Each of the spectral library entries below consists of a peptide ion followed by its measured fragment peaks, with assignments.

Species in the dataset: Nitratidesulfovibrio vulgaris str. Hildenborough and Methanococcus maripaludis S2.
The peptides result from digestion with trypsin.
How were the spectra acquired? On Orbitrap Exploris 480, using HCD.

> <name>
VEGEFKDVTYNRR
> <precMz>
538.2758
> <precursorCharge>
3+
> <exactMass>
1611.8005
peak;peak_mz;INTENSITY;label
1;102.055;4;imm. E
2;120.081;2;imm. F
3;129.102;49;
4;133.061;3;
5;136.077;1;imm. Y
6;147.114;3;
7;173.129;1;
8;175.119;5;y1
9;183.113;2;
10;183.149;3;
11;185.129;2;
12;187.072;1;int. EG
13;201.124;25;a2
14;211.145;1;
15;212.140;6;
16;229.119;12;b2
17;230.150;11;
18;246.145;6;
19;265.118;3;int. TY
20;286.141;2;b3
21;288.204;5;
22;293.113;8;
23;388.187;1;
24;391.237;3;
25;400.216;3;
26;404.725;14;y6++
27;422.733;5;
28;423.234;21;
29;454.231;2;
30;462.234;16;y7++
31;462.742;2;
32;463.276;4;
33;487.279;3;
34;499.249;16;
35;505.253;7;y12+++
36;511.932;2;
37;526.282;9;y8++
38;577.266;3;
39;591.299;3;y4-NH3
40;599.821;21;y9++
41;611.290;2;
42;634.320;6;
43;635.322;8;
44;664.343;5;y10++
45;670.840;2;
46;683.844;2;y11-H2O++
47;684.346;8;y11-NH3++
48;688.296;1;
49;692.351;2;y5-NH3
50;692.853;100;y11++
51;706.305;2;
52;739.856;2;
53;747.402;2;
54;748.376;14;y12-H2O++
55;748.866;9;y12-NH3++
56;757.375;59;y12++
57;789.383;5;
58;805.374;2;b7
59;808.446;4;y6
60;827.452;2;
61;844.460;17;
62;845.462;61;
63;874.494;1;
64;906.431;2;
Confidence: secure, 99%

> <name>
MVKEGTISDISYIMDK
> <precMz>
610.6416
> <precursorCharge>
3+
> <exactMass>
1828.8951
peak;peak_mz;INTENSITY;label
1;104.053;24;imm. M
2;110.072;11;
3;120.081;31;
4;129.102;50;y1-H2O
5;136.076;14;imm. Y
6;143.118;9;
7;147.113;16;y1
8;158.100;9;
9;201.124;13;int. IS
10;203.068;6;int. SD
11;203.122;37;a2
12;217.138;5;
13;223.108;10;int. SY-CO
14;226.155;9;
15;231.117;13;b2
16;244.166;36;
17;251.102;9;int. SY
18;262.140;21;y2
19;364.185;13;int. ISY
20;366.209;13;
21;380.196;5;
22;393.181;37;y3
23;398.205;6;
24;416.215;11;int. KEGT
25;450.263;5;
26;481.233;10;b9++
27;488.253;7;b4
28;501.303;6;
29;506.265;25;y4
30;508.284;6;
31;511.290;6;
32;529.299;9;
33;604.323;10;
34;623.353;6;
35;624.353;7;
36;628.311;12;b6-H2O
37;646.323;23;b6
38;668.334;5;
39;669.328;30;y5
40;713.346;9;
41;725.360;7;
42;731.359;23;
43;741.398;6;b7-H2O
44;751.448;6;
45;752.450;9;
46;756.361;100;y6
47;759.412;10;b7
48;778.906;12;
49;779.410;28;
50;782.375;7;
51;783.384;10;
52;784.393;10;
53;792.910;16;
54;793.407;47;
55;800.408;12;y14++
56;830.427;9;
57;869.448;23;y7
58;929.454;5;
59;930.453;12;
60;943.457;7;b9-H2O
61;961.468;38;b9
62;984.472;18;y8
63;1071.504;28;y9
64;1077.523;6;
Confidence: secure, 99%